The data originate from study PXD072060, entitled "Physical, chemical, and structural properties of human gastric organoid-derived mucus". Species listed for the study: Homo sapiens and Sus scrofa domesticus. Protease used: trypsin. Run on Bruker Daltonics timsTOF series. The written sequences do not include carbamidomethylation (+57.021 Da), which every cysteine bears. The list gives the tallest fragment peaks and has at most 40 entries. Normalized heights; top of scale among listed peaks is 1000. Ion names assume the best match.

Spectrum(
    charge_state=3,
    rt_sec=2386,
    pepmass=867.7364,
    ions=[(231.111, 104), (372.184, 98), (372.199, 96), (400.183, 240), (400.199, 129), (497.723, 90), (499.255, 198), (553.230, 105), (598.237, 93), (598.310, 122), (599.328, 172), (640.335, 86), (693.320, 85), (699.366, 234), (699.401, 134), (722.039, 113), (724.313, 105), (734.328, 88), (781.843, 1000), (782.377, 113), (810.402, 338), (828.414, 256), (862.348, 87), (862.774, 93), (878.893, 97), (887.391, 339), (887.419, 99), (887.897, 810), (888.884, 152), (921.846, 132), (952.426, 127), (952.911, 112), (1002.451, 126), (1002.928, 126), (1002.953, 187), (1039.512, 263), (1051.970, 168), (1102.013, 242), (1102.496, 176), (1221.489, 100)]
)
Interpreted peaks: 400.183: b4+; 499.255: b5+; 598.310: b6+; 693.320: y6+; 699.366: b7+; 724.313: y13-H2O++; 781.843: y14++; 810.402: b8-H2O+; 828.414: b8+; 878.893: y16-NH3++; 887.391: y16++; 1002.451: y18++; 1002.953: y18++ M+1; 1039.512: b10+; 1051.970: y19++
Best candidate: NADVVVTEPNPPENDGPYTEQMGK
Match probability: 0.90
Other contenders: none found
Modified residues: none; Elemental formula: C110H169N29O42S; Theoretical neutral mass: 2600.1701 Da; Matched intensity: 51%; Backbone bonds with an ion: 7 of 23; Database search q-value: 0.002; Order not fixed by the main ion series: N1-V4, P9-N10, P11-Y18, T19-K24